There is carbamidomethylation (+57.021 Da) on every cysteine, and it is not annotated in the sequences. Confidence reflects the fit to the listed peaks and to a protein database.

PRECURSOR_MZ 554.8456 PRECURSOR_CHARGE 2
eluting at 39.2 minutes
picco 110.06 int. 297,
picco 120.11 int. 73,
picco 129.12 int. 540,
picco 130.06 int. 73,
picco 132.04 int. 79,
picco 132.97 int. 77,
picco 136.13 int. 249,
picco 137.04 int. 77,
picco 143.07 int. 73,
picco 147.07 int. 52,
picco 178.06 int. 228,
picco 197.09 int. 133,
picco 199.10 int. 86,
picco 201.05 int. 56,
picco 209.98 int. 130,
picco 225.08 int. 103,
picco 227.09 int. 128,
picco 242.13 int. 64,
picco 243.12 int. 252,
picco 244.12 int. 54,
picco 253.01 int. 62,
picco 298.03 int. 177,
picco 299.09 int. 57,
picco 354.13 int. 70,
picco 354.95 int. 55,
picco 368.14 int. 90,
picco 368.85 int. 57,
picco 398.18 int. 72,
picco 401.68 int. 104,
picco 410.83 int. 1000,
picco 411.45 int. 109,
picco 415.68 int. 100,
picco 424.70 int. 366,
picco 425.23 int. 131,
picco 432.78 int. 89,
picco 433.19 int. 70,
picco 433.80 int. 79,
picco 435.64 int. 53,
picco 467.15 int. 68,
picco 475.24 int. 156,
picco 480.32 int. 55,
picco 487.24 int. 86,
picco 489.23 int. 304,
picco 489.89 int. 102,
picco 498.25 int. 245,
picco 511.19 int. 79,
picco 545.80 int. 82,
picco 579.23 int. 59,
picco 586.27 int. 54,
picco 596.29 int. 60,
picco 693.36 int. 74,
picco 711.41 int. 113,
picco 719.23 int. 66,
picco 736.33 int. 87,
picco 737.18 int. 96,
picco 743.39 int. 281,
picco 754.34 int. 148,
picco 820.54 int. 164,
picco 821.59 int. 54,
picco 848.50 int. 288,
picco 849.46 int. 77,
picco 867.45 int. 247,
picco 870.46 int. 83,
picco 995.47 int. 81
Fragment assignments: 132.04 = y1; 754.34 = y6; 867.45 = y7; 242.13 = b2; 596.29 = b5; 693.36 = b6; 489.23 = b8^2; 398.18 = y3-18; 225.08 = b2-17; 579.23 = b5-17; 545.80 = precursor-18^2
Interpretation: QLLQLPQRL (0.65); IKLFNFAKK (0.05)
More than one sequence is compatible with the scan.
Precursor neutral mass: 1107.677 Da

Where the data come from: Protease: trypsin. Fragmentation type: HCD. Low-resolution MS/MS; allow 0.5 m/z on fragment masses.